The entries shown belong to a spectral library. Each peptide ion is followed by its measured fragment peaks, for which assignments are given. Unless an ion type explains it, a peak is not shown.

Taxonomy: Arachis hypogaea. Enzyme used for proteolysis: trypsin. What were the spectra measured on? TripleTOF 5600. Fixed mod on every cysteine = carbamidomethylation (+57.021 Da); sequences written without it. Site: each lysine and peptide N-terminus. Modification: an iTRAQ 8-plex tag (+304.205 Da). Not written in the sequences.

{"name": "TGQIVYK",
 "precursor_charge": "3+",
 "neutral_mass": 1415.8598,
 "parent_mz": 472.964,
 "mz_array": [406.27,451.31,463.29,563.34,591.33,614.37,704.43],
 "intensity_array": [113,999,188,267,942,444,345],
 "assignment": ["b1","y1","b2","a3","b3","y2","b4"]}
Confidence: very strong, 98%